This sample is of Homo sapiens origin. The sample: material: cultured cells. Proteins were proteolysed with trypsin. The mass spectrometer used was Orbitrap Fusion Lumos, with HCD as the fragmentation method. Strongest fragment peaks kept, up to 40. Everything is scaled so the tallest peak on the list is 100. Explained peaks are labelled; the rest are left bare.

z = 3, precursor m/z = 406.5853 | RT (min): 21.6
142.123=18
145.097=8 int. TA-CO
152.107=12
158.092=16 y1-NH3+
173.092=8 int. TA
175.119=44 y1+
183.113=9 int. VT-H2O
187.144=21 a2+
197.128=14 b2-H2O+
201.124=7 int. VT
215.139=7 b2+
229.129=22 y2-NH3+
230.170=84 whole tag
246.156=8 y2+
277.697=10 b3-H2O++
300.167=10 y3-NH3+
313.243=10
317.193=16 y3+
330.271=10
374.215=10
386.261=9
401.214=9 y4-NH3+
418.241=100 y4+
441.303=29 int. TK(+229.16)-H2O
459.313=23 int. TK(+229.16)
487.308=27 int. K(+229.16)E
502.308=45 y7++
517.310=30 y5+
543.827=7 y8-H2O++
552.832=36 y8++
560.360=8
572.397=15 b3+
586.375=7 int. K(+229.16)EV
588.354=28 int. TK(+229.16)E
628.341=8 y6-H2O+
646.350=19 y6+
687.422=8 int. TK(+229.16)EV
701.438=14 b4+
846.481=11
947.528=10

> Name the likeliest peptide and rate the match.
- LTK(+229.16)EVTAAR 99%

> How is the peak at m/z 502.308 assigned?
m/z 502.308 is identified as y7++, representing the last 7 residues (KEVTAAR), charge 2+.

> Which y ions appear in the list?
y1, y2, y3, y4, y5, y6, y7 and y8.